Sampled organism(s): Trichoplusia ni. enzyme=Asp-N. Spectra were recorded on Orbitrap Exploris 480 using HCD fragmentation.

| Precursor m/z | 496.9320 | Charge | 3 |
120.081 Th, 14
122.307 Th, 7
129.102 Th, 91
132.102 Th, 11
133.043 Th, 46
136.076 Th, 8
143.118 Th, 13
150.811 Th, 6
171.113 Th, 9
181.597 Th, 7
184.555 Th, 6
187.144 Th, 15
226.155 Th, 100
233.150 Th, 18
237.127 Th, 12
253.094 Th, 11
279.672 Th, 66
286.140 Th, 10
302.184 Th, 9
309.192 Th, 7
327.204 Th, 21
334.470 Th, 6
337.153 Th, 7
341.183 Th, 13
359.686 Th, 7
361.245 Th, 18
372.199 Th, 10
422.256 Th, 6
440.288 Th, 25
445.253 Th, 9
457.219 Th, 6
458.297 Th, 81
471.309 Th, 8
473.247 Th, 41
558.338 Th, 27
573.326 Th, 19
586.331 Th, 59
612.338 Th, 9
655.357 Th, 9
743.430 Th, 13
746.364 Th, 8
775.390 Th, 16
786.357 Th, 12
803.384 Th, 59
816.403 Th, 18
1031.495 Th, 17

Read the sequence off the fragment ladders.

The precursor is at m/z 496.9320, its charge is 3+, and its neutral mass is 1487.774 Da.

In the y series, reading runs from the C-terminus and begins at water plus a proton (19.018):
y1 132.102: +113.084 = L/I
y2 233.150: +101.048 = T
y3 361.245: +128.095 = K
y4 458.297: +97.052 = P
y5 573.326: +115.029 = D
y7 743.430: +170.104 = a gap consistent with A + V, or G + L/I
What is left from the last y ion to MH+: 745.35 = a gap of unknown composition

b ladder, starting at 1.007 for a proton, read from the N-terminus:
b ion 372.199: +371.192 = a gap of unknown composition
b ion 473.247: +101.048 = T
b ion 586.331: +113.084 = L/I
b ion 746.364: +160.033 = C(+57.02)
b ion 803.384: +57.020 = G
b ion 1031.495: +228.111 = a gap consistent with D + L/I, or E + V, or M + P

Joining the ladders at b 803.384 and y 573.326: 113.08 = L/I

Partial sequence: [371.192]TLC[Carbamidomethyl]GLDPKTL. I and L are not distinguished.

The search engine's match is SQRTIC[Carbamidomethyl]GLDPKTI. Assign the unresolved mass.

371.192 Da is SQR, whose residues add up to 371.192.
Its calculated mass is 1487.777 Da, and the precursor gives 1487.774.

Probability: 99%
Marked peaks: y1 132.102 | immonium C(cam) 133.043 | internal-GL-CO 143.118 | internal-GL 171.113 | internal-PK 226.155 | y2 233.150 | b4++ 237.127 | internal-GLD 286.140 | internal-PKT-H2O 309.192 | internal-PKT 327.204 | internal-DPK 341.183 | y3 361.245 | b3 372.199 | y4-H2O 440.288 | a4 445.253 | y4 458.297 | b4 473.247 | a5 558.338 | y5 573.326 | b5 586.331 | y7 743.430 | b6 746.364 | a7 775.390 | b7-NH3 786.357 | b7 803.384 | b9 1031.495